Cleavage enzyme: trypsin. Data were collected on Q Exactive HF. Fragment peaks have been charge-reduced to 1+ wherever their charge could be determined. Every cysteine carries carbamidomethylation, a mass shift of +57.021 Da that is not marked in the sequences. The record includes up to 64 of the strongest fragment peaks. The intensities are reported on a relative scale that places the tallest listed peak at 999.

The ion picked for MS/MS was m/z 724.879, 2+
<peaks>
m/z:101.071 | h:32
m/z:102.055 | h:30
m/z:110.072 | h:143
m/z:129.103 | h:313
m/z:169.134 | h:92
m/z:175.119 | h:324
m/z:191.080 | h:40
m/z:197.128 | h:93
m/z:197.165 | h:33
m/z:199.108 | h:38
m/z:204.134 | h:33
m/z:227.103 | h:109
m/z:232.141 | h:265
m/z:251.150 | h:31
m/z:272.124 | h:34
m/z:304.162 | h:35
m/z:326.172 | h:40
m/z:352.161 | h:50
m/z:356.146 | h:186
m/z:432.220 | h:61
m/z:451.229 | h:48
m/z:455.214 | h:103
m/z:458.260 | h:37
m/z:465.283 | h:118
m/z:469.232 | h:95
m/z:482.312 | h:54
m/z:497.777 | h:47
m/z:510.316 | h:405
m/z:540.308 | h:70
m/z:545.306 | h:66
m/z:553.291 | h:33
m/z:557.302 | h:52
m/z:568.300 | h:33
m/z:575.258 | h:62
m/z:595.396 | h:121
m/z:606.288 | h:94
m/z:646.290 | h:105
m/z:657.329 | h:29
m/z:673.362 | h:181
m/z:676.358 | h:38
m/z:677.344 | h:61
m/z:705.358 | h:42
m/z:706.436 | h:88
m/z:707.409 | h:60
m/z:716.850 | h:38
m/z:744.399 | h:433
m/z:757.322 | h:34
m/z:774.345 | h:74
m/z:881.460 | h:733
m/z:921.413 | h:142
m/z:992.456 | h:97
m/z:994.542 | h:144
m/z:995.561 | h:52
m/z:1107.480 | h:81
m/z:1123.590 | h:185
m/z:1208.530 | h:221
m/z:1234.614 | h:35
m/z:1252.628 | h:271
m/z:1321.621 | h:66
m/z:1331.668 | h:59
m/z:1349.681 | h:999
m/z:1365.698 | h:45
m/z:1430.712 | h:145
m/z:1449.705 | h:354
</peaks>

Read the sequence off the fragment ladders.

Neutral mass 1447.743 Da (precursor m/z 724.879, 2+).

Series: y; read from: C-terminus; start: water plus a proton (19.018):
y1 175.119: +156.101 = R
y2 304.162: +129.043 = E
y3 432.220: +128.058 = Q
y4 545.306: +113.086 = L/I
y5 673.362: +128.056 = Q
y6 744.399: +71.037 = A
y7 881.460: +137.061 = H
y8 994.542: +113.082 = L/I
y9 1123.590: +129.048 = E
y10 1252.628: +129.038 = E
y11 1349.681: +97.053 = P
Last y ion to MH+: 99.07 = V

b series read N-terminus first; origin at a proton (1.007):
b2 197.128: +196.121 = a gap that could be P + V
b3 326.172: +129.044 = E
b4 455.214: +129.042 = E
b5 568.300: +113.086 = L/I
b6 705.358: +137.058 = H

It matches VPEELHAQLQER, which is 1447.742 Da by calculation. These steps cannot tell L from I.

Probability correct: 0.99
Peak labels: 175.119 [y1 +R]; 304.162 [y2 +E]; 432.220 [y3 +Q]; 545.306 [y4 +L]; 673.362 [y5 +Q]; 744.399 [y6 +A]; 881.460 [y7 +H]; 994.542 [y8 +L]; 497.777 [y8++]; 1123.590 [y9 +E]; 1252.628 [y10 +E]; 1349.681 [y11 +P]; 197.128 [b2 +VP]; 326.172 [b3 +E]; 455.214 [b4 +E]; 568.300 [b5 +L]; 705.358 [b6 +H]; 553.291 [y9-H2O++]; 1234.614 [y10-H2O]; 1331.668 [y11-H2O]; 169.134 [a2]; 540.308 [a5]; 199.108 [int. PE-CO]; 227.103 [int. PE]; 251.150 [int. LH]; 356.146 [int. PEE]; 451.229 [int. ELHA]; 469.232 [int. PEEL]; 606.288 [int. PEELH]; 101.071 [Imm-Q]; 102.055 [Imm-E]; 110.072 [Imm-H]